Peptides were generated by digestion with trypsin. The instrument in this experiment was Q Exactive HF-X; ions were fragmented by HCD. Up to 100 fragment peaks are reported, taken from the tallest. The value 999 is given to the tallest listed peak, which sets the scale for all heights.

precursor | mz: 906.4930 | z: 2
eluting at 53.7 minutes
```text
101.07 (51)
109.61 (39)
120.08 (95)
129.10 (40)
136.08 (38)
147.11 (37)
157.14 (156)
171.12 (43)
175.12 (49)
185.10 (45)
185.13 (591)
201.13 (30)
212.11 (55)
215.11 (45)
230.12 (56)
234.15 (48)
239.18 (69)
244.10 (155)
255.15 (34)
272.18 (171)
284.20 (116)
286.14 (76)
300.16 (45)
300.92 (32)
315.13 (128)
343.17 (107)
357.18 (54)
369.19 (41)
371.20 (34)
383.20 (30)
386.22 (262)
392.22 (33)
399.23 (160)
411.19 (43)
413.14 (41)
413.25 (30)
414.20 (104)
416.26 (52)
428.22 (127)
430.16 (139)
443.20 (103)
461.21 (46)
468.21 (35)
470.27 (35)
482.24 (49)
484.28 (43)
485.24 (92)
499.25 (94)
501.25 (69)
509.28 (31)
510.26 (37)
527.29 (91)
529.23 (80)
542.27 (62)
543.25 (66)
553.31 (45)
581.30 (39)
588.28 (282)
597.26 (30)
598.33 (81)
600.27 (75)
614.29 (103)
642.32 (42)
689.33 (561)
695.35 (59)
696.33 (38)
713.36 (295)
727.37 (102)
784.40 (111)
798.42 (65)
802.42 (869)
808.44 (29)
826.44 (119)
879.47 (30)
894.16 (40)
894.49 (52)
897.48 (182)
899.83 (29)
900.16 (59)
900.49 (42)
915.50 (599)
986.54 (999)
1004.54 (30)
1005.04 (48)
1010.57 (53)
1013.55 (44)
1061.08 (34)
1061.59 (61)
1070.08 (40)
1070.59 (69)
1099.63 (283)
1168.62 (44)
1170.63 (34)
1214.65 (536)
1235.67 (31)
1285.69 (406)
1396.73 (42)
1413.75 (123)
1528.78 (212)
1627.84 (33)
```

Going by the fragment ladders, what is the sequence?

A neutral mass of 1810.971 Da follows from the precursor at m/z 906.4930 with charge 2+.

Starting from water plus a proton (19.018), the y series reads from the C-terminus:
y1 175.12: +156.10 = R
y2 272.18: +97.06 = P
y3 386.22: +114.04 = N
y4 501.25: +115.03 = D
y5 588.28: +87.03 = S
y6 689.33: +101.05 = T
y7 802.42: +113.09 = L/I
y8 915.50: +113.08 = L/I
y9 986.54: +71.04 = A
y10 1099.63: +113.09 = L/I
y11 1214.65: +115.02 = D
y12 1285.69: +71.04 = A
y13 1413.75: +128.06 = Q
y14 1528.78: +115.03 = D
y15 1627.84: +99.06 = V
Whole peptide (MH+) minus the last y ion: 184.14 = maybe A + L/I; order not shown

b ions: N-terminus first, starting mass one proton (1.007):
b2 185.13: +184.12 = maybe A + L/I; order not shown
b3 284.20: +99.07 = V
b4 399.23: +115.03 = D
b5 527.29: +128.06 = Q
b6 598.33: +71.04 = A
b7 713.36: +115.03 = D
b8 826.44: +113.08 = L/I
b9 897.48: +71.04 = A
b10 1010.57: +113.09 = L/I

So far the sequence reads <gap 184.12>VDQADLALLTSDNPR, with masses in place of the unread parts. Any L could be I.

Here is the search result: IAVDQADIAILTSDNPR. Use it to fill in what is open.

The gap of 184.12 is IA, calculated 184.121.
Calculated mass 1810.942 Da; observed 1810.971 Da.

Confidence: 99%
Fragment matches: 175.12 [y1]; 272.18 [y2]; 386.22 [y3]; 501.25 [y4]; 588.28 [y5]; 689.33 [y6]; 802.42 [y7]; 915.50 [y8]; 986.54 [y9]; 1099.63 [y10]; 1214.65 [y11]; 1285.69 [y12]; 1413.75 [y13]; 1528.78 [y14]; 1627.84 [y15]; 185.13 [b2]; 284.20 [b3]; 399.23 [b4]; 527.29 [b5]; 598.33 [b6]; 713.36 [b7]; 826.44 [b8]; 897.48 [b9]; 1010.57 [b10]; 255.15 [y2-NH3]; 1396.73 [y13-NH3]; 509.28 [b5-H2O]; 510.26 [b5-NH3]; 581.30 [b6-NH3]; 695.35 [b7-H2O]; 696.33 [b7-NH3]; 808.44 [b8-H2O]; 879.47 [b9-H2O]; 157.14 [a2]; 171.12 [AV internal]; 212.11 [NP internal]; 215.11 [VD internal]; 244.10 [DQ internal]; 286.14 [AVD internal]; 300.16 [ADI internal]; 315.13 [DQA internal]; 343.17 [VDQ internal]; 371.20 [ADIA internal]; 413.25 [DIAI internal]; 414.20 [AVDQ internal]; 428.22 [QADI internal]; 430.16 [DQAD internal]; 101.07 [imm(Q)]